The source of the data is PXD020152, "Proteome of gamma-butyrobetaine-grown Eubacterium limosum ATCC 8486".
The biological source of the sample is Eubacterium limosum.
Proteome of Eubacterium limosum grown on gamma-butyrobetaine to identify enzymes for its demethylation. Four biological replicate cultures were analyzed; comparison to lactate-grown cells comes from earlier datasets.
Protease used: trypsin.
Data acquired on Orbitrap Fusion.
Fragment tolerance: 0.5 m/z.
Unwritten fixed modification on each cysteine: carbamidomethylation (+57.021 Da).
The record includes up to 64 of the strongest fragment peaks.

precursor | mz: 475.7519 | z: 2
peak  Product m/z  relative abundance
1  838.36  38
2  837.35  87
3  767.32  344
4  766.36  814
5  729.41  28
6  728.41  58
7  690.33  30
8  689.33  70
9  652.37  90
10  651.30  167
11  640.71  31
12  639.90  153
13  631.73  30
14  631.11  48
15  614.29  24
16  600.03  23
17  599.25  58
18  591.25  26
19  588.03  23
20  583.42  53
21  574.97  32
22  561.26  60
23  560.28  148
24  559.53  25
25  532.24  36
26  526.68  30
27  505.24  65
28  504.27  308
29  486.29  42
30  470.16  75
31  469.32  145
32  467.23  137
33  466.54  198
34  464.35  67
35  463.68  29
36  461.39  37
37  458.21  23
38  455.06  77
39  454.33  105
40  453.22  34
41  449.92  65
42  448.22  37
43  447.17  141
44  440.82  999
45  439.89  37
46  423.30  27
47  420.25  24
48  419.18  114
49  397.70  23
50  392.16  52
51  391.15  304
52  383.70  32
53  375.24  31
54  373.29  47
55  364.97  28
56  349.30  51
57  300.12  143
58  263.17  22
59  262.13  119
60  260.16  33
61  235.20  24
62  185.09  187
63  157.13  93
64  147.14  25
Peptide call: LADFIESR (prob. 0.99)
Modifications: none | Formula: C42H67N11O14 | Mass error: +2.5 ppm | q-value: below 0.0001 | Measured neutral mass: 949.489 Da | Order taken from the database: S7-R8
Annotated peaks: 262.13 = y2, 391.15 = y3, 504.27 = y4, 651.30 = y5, 766.36 = y6, 383.70 = y6++, 837.35 = y7, 185.09 = b2, 300.12 = b3, 447.17 = b4, 560.28 = b5, 689.33 = b6, 486.29 = y4-H2O, 157.13 = a2, 532.24 = a5, 419.18 = y7++ or a4, 466.54 = precursor-H2O++, 392.16 = y3 iso1, 448.22 = b4 iso1, 505.24 = y4 iso1, 561.26 = b5 iso1, 652.37 = y5 iso1, 690.33 = b6 iso1, 767.32 = y6 iso1, 838.36 = y7 iso1